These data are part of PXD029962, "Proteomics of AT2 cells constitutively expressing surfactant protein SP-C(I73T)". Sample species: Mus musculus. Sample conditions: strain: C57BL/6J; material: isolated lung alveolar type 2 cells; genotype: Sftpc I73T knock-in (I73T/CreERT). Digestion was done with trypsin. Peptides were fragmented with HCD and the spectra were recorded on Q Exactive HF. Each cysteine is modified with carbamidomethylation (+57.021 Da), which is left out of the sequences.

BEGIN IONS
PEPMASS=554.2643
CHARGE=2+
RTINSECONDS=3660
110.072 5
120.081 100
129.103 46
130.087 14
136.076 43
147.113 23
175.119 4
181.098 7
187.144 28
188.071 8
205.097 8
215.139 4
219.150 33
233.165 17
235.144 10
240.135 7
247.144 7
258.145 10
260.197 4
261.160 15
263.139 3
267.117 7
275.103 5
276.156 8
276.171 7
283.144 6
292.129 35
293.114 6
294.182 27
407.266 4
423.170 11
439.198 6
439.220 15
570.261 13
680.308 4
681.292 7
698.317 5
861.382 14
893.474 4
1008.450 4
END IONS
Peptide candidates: {"VFYQMYEK": "99%"}
Modified residues: none; Molecular formula: C53H74N10O14S; Error: +3.0 ppm; Matched intensity: 70%; Bond coverage: 7 of 7; Protein match: Isoleucine--tRNA ligase, mitochondrial (Iars2, Q8BIJ6); Location: 226-233; Taxon: Mus musculus; Measured neutral mass: 1106.514 Da; Residues the ladder does not order: none
Peaks accounted for: {"120.08": "F immonium", "129.10": "y1-H2O", "136.08": "Y immonium", "292.13": "internal YQ", "219.15": "a2", "147.11": "y1", "439.22": "y3", "861.38": "y6", "130.09": "y1-NH3", "570.26": "y4", "423.17": "internal YQM", "258.15": "y2-H2O", "276.16": "y2", "681.29": "y5-NH3", "247.14": "b2", "439.20": "internal FYQ", "293.11": "internal YE", "698.32": "y5", "275.10": "internal YE-H2O", "1008.45": "y7", "680.31": "y5-H2O"}